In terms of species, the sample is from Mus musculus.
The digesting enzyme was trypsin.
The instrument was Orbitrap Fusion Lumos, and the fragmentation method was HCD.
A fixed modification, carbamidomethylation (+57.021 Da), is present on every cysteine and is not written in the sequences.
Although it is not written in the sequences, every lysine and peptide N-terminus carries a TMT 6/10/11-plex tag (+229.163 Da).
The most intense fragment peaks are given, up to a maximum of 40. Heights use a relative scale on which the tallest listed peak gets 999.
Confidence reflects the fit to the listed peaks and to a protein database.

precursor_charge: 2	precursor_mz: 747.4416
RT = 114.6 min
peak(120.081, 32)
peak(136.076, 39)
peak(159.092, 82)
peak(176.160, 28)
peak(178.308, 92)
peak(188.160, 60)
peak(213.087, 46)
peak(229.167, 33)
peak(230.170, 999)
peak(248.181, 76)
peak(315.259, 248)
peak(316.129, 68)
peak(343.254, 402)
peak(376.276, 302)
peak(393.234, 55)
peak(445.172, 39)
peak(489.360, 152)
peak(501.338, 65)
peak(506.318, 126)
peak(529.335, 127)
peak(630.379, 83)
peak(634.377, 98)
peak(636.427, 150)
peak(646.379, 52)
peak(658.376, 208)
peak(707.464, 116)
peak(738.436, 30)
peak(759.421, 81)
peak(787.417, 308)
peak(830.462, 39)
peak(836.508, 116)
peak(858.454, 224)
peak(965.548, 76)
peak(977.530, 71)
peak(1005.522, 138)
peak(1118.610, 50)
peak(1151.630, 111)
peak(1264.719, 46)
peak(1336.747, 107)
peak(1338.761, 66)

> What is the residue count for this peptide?
The peptide is 8 residues long.

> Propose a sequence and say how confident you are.
LWEEAFLK - high

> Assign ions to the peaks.
- 230.170: whole tag
- 343.254: b1
- 787.417: b4
- 376.276: y1
- 315.259: a1
- 858.454: b5
- 658.376: b3
- 489.360: y2
- 636.427: y3
- 1005.522: b6
- 529.335: b2
- 707.464: y4
- 836.508: y5
- 1151.630: y7
- 630.379: a3
- 159.092: imm W
- 759.421: a4
- 965.548: y6
- 977.530: a6
- 316.129: int WE
- 501.338: a2
- 1118.610: b7
- 445.172: int WEE
- 830.462: a5
- 120.081: imm F
- 738.436: precursor-H2O++

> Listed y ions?
y1, y2, y3, y4, y5, y6 and y7.